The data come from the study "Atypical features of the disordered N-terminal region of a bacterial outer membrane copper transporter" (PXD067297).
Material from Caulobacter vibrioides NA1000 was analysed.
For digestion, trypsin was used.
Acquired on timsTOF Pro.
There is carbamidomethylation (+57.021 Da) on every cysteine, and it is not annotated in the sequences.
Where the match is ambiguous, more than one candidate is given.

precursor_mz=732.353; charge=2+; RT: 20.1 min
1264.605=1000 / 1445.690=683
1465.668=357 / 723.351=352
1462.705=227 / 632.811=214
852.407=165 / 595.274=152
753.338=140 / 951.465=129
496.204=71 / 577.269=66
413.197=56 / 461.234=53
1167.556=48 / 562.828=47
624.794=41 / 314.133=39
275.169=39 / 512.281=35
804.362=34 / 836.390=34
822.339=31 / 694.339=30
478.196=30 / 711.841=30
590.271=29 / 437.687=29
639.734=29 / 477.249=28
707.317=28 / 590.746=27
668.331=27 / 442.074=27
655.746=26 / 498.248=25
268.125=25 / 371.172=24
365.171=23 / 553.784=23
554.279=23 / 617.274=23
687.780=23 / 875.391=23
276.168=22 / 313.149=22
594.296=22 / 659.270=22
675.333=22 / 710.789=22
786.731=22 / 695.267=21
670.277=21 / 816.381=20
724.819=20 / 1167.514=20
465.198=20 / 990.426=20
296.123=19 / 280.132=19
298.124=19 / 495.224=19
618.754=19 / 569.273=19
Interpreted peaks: y2 (275.169), y4 (461.234), y5 (590.271), y6 (753.338), y7 (852.407), y8 (951.465), y10 (1167.556), y11 (1264.605), y11^2 (632.811), y12^2 (668.331), b3-17 (280.132), b5-18 (495.224), b5-17 (496.204), b6-18 (594.296), b6-17 (595.274), b7-17 (694.339), precursor-18^2 (723.351), int(PSE-18) (296.123), int(PSE) (314.133), int(PSEVVY) (675.333)
Interpretation: QAPSEVVYEGEQK, probability 99%
Mods: none
Formula: C63H98N16O24
Explained intensity: 52%
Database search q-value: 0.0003
Order taken from the database: S4-E5, G10-E11, Q12-K13